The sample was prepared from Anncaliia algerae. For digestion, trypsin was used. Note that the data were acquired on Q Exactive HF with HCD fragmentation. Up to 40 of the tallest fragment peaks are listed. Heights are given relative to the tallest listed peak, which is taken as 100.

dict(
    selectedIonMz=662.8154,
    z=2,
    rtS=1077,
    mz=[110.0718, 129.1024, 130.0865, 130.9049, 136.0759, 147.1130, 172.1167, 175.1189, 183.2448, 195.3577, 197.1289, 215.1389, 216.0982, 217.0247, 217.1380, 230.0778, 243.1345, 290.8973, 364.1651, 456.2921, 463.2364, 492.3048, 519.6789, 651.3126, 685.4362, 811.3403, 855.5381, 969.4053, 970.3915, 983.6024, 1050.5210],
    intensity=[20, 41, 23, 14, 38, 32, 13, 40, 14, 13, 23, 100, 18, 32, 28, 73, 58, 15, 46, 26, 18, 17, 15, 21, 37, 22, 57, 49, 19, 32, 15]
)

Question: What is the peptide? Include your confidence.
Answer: EILGTC[+57.0215]TSVGC[+57.0215]K
Match confidence: 99%
Runners-up: nothing close

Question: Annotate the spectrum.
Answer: 129.1024 [y1-H2O]; 130.0865 [y1-NH3]; 147.1130 [y1]; 215.1389 [a2]; 243.1345 [b2]; 364.1651 [y3]; 463.2364 [y4]; 651.3126 [y6]; 811.3403 [y7]; 969.4053 [y9]